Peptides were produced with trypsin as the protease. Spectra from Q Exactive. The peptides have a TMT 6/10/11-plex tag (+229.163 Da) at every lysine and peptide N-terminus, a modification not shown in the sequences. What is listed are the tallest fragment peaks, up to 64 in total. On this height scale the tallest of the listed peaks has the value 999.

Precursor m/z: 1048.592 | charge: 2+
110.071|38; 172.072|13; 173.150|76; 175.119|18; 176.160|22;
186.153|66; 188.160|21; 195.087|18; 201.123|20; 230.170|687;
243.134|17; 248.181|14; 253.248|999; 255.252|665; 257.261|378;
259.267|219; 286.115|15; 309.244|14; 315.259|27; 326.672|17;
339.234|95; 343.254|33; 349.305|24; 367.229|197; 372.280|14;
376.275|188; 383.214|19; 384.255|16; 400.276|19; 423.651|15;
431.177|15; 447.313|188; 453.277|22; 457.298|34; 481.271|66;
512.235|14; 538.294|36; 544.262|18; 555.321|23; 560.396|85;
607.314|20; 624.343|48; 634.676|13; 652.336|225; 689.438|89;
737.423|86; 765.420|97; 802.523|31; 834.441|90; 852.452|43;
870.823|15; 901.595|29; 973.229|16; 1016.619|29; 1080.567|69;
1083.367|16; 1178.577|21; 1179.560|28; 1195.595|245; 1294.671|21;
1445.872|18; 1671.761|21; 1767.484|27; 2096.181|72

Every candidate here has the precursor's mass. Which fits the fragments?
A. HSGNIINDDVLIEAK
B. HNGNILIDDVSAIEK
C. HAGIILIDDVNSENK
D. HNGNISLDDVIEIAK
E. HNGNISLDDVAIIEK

Candidate D, HNGNISLDDVIEIAK.

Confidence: near certain
Peak assignments: 110.071 (immonium H); 230.170 (tag ion); 286.115 (NGN internal); 339.234 (a1); 367.229 (b1); 376.275 (y1); 431.177 (SLDD internal); 447.313 (y2); 453.277 (a2); 481.271 (b2); 538.294 (b3); 560.396 (y3); 624.343 (a4); 652.336 (b4); 689.438 (y4); 737.423 (a5); 765.420 (b5); 802.523 (y5); 834.441 (b6-H2O); 852.452 (b6); 901.595 (y6); 1016.619 (y7); 1080.567 (b8); 1195.595 (b9); 2096.181 (p)